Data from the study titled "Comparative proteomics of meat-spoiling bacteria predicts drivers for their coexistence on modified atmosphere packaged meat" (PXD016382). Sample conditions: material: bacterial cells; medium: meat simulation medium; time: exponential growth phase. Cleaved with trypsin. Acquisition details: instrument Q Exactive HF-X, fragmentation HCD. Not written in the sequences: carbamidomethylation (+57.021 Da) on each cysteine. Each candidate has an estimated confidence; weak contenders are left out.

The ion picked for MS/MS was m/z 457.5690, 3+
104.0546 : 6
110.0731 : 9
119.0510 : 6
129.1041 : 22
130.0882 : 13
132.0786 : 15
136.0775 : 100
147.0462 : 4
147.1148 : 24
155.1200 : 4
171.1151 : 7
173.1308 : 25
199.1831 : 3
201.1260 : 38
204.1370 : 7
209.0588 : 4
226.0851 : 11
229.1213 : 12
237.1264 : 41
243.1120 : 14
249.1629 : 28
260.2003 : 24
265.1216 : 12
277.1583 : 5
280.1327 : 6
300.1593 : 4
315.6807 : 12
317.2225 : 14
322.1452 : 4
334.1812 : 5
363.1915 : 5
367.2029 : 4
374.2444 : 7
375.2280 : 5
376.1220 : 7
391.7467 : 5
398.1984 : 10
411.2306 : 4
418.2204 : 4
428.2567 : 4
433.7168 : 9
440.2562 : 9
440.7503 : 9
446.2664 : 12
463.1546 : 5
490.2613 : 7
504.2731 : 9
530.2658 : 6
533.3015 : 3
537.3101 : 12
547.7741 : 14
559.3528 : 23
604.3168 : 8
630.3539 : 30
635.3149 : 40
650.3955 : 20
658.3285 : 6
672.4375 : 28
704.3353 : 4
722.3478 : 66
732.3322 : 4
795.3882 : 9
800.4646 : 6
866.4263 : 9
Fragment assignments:
y(1) +K 147.11
y(3) +GY 367.20
y(4) +Y 530.27
y(5) +Q 658.33
y(6) +H 795.39
y(6)^2+ 398.20
y(7) +A 866.43
y(7)^2+ 433.72
y(8)^2+ +L 490.26
y(9)^2+ +D 547.77
y(10)^2+ +L 604.32
b(2) +YL 277.16
y(1)-18 129.10
y(1)-17 130.09
a(2) 249.16
internal DLA 300.16
imm(H) 110.07
imm(Y) 136.08
Ranking: {"YLDLAHQYGYK": 0.99}
PTMs: none | Formula: C65H91N15O18 | Monoisotopic mass: 1369.6667 Da | Bonds covered: 9 of 10
Another precursor seems to contribute: LGLPAVSEK, charge 2, m/z 457.28; its peaks: b(2) 171.12, y(3) 363.19, y(5) 533.30, y(6) 630.35, y(8) 800.46